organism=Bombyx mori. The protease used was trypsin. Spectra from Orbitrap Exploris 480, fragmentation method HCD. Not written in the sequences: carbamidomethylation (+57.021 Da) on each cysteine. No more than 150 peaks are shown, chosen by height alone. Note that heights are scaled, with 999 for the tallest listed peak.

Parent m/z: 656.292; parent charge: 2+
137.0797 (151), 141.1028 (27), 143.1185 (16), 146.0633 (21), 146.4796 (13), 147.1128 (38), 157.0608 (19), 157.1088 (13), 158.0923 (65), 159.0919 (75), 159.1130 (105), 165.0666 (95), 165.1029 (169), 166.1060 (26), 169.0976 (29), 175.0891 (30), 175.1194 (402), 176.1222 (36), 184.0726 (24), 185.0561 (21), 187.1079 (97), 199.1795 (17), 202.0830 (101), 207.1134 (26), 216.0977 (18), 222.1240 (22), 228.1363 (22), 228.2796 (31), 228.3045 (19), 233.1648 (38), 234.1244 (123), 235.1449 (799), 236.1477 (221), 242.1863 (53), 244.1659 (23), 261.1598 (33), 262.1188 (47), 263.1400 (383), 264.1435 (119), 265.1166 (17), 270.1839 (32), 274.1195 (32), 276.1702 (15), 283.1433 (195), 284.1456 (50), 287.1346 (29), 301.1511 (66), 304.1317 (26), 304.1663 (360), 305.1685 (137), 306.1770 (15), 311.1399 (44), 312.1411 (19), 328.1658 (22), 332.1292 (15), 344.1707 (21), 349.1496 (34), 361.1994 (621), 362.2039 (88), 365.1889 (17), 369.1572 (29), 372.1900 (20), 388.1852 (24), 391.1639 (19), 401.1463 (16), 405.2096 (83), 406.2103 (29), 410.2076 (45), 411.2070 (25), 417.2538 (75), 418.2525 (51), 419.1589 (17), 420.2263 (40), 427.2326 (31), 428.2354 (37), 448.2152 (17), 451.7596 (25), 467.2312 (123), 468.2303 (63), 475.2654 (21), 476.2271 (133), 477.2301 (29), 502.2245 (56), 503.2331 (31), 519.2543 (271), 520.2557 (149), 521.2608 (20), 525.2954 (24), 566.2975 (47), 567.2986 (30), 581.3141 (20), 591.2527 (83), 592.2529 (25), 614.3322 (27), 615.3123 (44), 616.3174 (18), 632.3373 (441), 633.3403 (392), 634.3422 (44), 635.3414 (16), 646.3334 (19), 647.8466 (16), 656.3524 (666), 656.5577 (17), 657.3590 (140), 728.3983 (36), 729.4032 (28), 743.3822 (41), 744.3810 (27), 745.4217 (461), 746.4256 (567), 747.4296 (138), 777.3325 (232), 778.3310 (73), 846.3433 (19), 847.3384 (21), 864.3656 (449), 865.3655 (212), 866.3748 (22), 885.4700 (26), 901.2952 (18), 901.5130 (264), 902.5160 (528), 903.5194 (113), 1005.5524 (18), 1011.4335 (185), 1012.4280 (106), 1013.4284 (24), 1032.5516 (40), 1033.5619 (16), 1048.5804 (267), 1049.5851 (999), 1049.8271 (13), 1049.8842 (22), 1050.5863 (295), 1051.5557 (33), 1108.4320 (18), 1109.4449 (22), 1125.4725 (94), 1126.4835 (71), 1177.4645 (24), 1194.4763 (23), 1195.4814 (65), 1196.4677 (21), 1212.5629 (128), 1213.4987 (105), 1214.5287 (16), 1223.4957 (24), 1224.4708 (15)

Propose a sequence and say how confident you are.
VSNFSWDDWR (prob. 0.99)

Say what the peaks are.
mz,ion
175.1194,y1
361.1994,y2
476.2271,y3
591.2527,y4
777.3325,y5
864.3656,y6
1011.4335,y7
1125.4725,y8
187.1079,b2
301.1511,b3
448.2152,b4
157.1088,y1-H2O
158.0923,y1-NH3
344.1707,y2-NH3
847.3384,y6-NH3
1195.4814,y9-NH3
169.0976,b2-H2O
283.1433,b3-H2O
159.1130,a2
420.2263,a4
349.1496,internal SNF
159.0919,Imm-W
176.1222,y1 isotope
284.1456,b3-H2O isotope
362.2039,y2 isotope
477.2301,y3 isotope
592.2529,y4 isotope
778.3310,y5 isotope
865.3655,y6 isotope
866.3748,y6 2nd isotope
1012.4280,y7 isotope
1013.4284,y7 2nd isotope
1126.4835,y8 isotope

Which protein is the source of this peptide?
Microtubule-actin cross-linking factor 1 (A0A8R2R6I4), residues 8916 to 8925 (not unique: other genes encoding it, 28).